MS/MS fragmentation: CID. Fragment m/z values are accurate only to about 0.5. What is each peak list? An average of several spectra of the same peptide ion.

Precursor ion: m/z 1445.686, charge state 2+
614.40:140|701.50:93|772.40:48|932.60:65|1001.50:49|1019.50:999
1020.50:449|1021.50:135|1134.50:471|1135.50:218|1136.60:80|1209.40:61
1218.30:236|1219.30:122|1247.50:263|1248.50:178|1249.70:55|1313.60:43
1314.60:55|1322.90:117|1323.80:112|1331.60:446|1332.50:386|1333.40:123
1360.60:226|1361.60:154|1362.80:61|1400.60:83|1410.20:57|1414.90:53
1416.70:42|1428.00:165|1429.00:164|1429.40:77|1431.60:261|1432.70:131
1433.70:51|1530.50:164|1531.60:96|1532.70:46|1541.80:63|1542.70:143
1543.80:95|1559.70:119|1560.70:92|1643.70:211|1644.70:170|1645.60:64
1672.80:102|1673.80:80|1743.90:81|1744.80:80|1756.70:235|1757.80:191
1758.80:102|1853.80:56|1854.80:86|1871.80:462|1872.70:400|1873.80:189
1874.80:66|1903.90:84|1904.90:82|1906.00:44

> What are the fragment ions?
[(614.40, "y6"), (701.50, "y7"), (772.40, "y8"), (932.60, "y9"), (1019.50, "y10"), (1134.50, "y11"), (1247.50, "y12"), (1360.60, "y13"), (1559.70, "y15"), (1672.80, "y16"), (1743.90, "y17"), (1903.90, "y18"), (1218.30, "b10"), (1331.60, "b11"), (1530.50, "b13"), (1643.70, "b14"), (1756.70, "b15"), (1871.80, "b16"), (1001.50, "y10-H2O"), (1541.80, "y15-H2O"), (1542.70, "y15-NH3"), (1313.60, "b11-H2O"), (1314.60, "b11-NH3"), (1853.80, "b16-H2O"), (1854.80, "b16-NH3"), (1431.60, "y14 or a12"), (1020.50, "y10 M+1"), (1135.50, "y11 M+1"), (1219.30, "b10 M+1"), (1248.50, "y12 M+1"), (1332.50, "b11 M+1"), (1361.60, "y13 M+1"), (1531.60, "b13 M+1"), (1543.80, "y15-NH3 M+1"), (1560.70, "y15 M+1"), (1644.70, "b14 M+1"), (1673.80, "y16 M+1"), (1744.80, "y17 M+1"), (1757.80, "b15 M+1"), (1872.70, "b16 M+1"), (1904.90, "y18 M+1")]

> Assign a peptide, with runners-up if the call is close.
LDNLHSC(+57.02)FC(+57.02)ALQALIDSC(+57.02)ASPASLAR
Assignment confidence: 99%